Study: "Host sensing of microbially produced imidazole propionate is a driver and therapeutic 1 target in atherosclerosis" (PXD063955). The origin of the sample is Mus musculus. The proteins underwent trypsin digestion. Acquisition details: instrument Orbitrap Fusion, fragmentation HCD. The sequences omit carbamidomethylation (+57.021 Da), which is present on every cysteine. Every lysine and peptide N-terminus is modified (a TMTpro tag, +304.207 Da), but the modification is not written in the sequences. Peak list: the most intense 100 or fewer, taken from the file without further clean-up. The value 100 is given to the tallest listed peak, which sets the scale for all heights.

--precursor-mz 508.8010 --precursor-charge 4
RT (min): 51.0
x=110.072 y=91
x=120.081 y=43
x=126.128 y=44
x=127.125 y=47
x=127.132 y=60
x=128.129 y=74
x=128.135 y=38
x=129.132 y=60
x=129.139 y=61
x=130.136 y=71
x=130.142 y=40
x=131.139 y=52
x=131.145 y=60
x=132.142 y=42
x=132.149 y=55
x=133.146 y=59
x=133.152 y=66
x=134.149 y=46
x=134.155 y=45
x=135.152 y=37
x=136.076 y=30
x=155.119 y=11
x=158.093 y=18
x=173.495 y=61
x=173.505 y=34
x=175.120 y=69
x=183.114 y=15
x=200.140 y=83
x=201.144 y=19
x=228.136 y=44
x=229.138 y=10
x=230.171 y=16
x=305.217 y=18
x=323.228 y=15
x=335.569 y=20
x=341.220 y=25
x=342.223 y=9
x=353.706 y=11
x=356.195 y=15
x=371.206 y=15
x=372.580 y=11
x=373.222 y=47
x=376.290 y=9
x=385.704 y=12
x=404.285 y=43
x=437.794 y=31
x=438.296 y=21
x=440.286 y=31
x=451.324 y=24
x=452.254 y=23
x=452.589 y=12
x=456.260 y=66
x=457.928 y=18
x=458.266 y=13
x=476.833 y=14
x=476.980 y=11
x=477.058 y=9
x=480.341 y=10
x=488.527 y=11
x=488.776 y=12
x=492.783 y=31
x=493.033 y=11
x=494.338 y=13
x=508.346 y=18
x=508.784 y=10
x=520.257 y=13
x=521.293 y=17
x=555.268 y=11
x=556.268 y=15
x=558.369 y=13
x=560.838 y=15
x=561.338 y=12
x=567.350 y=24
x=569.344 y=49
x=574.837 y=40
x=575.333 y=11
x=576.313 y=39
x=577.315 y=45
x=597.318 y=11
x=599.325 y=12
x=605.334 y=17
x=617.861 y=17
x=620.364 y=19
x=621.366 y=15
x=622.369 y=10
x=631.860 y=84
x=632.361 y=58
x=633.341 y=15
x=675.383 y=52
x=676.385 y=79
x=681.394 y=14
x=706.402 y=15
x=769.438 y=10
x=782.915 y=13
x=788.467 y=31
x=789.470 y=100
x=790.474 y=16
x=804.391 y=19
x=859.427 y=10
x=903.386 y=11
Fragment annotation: imm(H) at 110.072 | reporter ion at 128.129 | reporter ion at 130.136 | y1 at 175.120 | reporter ion at 133.152 | reporter ion at 129.139 | reporter ion at 129.132 | reporter ion at 127.132 | reporter ion at 131.145 | reporter ion at 133.146 | reporter ion at 132.149 | reporter ion at 131.139 | reporter ion at 127.125 | reporter ion at 134.149 | reporter ion at 134.155 | reporter ion at 126.128 | reporter ion at 132.142 | reporter ion at 130.142 | reporter ion at 128.135 | reporter ion at 135.152 | b2(2+) at 437.794 | b2(2+) 13C at 438.296 | y7 at 804.391 | whole tag at 305.217 | y1-NH3 at 158.093 | b3(2+) at 494.338 | b4(2+) at 558.369 | b4(3+) at 372.580
Leading candidate: KHLQISQEIGDR [0.90]
Molecular formula: C76[13C]14H152N22[15N]4O26
Monoisotopic mass: 2031.1722 Da
Share of listed intensity explained: 41%
Backbone bonds with an ion: 5 of 11
Precursor neutral mass: 2031.175 Da